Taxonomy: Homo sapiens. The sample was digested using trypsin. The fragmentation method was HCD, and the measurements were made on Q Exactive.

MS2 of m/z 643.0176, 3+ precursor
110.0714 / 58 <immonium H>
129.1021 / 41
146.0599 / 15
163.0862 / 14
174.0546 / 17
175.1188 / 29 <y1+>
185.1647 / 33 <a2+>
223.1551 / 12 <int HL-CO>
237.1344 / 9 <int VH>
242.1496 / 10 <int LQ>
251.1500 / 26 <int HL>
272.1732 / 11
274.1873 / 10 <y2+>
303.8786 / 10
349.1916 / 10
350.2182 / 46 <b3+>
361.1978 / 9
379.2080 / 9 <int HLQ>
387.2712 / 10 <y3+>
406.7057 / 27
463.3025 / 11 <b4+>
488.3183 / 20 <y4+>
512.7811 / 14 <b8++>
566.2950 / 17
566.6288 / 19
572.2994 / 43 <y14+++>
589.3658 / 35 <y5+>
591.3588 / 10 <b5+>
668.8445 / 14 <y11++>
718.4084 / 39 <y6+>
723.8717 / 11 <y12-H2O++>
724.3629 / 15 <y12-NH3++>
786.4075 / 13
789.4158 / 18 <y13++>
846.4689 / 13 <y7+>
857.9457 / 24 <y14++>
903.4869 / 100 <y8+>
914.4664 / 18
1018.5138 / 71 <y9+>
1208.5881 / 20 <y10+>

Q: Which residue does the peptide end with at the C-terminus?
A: R, arginine.

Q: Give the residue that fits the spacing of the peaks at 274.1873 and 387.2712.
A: The spacing comes out at 113.0839. That corresponds to leucine or isoleucine (L/I), residue mass 113.0841.

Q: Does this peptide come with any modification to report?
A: Yes, this peptide has oxidation to kynurenine on W7.

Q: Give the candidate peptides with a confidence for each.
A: LVHLQKW(+3.99)DGQETTLVR, probability 90%